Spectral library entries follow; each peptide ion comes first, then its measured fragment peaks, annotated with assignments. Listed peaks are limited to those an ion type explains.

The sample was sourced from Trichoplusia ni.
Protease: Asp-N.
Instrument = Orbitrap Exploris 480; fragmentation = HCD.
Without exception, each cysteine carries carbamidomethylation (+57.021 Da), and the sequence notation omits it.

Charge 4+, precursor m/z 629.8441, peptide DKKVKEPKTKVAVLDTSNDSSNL
132.10 <880> [y1]; 157.06 <481> [internal SS-H2O]; 175.07 <197> [internal SS]; 189.09 <214> [internal TS]
202.08 <518> [internal SN]; 203.07 <260> [internal DS]; 217.08 <215> [internal DT]; 226.12 <503> [b2-H2O]
229.12 <714> [y2-NH3]; 230.08 <302> [internal ND]; 244.13 <367> [b2]; 246.15 <605> [y2]
316.15 <217> [y3-NH3]; 317.11 <423> [internal SND]; 372.22 <225> [b3]; 418.16 <219> [internal DTSN]
471.29 <274> [b4]; 484.63 <333> [b13 3+]; 522.33 <275> [b14 3+]; 522.66 <345> [b14 3+ iso1]
560.68 <293> [b15 3+]; 594.36 <432> [b16 3+]; 623.37 <271> [b17 3+]; 661.38 <356> [b18 3+]
676.92 <283> [b12 2+]; 677.42 <290> [b12 2+ iso1]; 699.72 <999> [b19 3+]; 710.42 <250> [b6-H2O]
726.45 <696> [b13 2+]; 728.43 <578> [b6]; 783.00 <714> [b14 2+]; 840.51 <837> [b15 2+]
891.03 <497> [b16 2+]; 925.55 <450> [b17-H2O 2+]; 934.55 <515> [b17 2+]; 991.57 <285> [b18 2+]
1049.08 <353> [b19 2+]
Posterior probability: 99%

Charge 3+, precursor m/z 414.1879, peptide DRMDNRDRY
136.08 <94> [imm(Y)]; 182.08 <29> [y1]; 254.13 <33> [b2-H2O]; 255.11 <140> [b2-NH3]
272.14 <164> [b2]; 305.16 <38> [y4 2+]; 338.18 <69> [y2]; 353.67 <117> [y5-NH3 2+]
362.18 <999> [y5 2+]; 375.84 <137> [y8 3+]; 403.17 <137> [b3]; 408.52 <63> [precursor-NH3 3+]
419.70 <40> [y6 2+]; 452.19 <70> [b7 2+]; 453.21 <92> [y3]; 485.21 <130> [y7 2+]
518.20 <586> [b4]; 554.75 <33> [y8-NH3 2+]
Posterior probability: 99%

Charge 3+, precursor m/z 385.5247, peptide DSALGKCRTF
120.08 <157> [imm(F)]; 131.08 <142> [internal SA-CO]; 157.13 <413> [internal AL-CO]; 159.08 <94> [internal SA]
175.07 <699> [a2]; 185.06 <190> [b2-H2O]; 185.13 <75> [internal AL]; 186.12 <192> [internal GK]
203.07 <130> [b2]; 347.67 <98> [y5-NH3 2+]; 356.18 <142> [y5 2+]; 423.24 <76> [y3]
441.24 <507> [y7 2+]; 476.75 <294> [y8 2+]; 583.27 <794> [y4]; 711.36 <90> [y5]
768.38 <999> [y6]; 881.46 <139> [y7]
Posterior probability: 99%

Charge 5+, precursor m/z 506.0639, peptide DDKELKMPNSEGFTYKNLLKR
120.08 <999> [imm(F)]; 136.08 <257> [imm(Y)]; 175.12 <268> [y1]; 303.21 <220> [y2]
386.26 <288> [y6 2+]; 416.30 <205> [y3]; 467.80 <421> [y7 2+]; 518.32 <616> [y8 2+]
556.30 <261> [y14 3+]; 591.85 <258> [y9 2+]; 620.37 <501> [y10 2+]; 643.43 <590> [y5]
785.42 <276> [y13 2+]; 869.89 <226> [b15-NH3 2+]
Posterior probability: 99%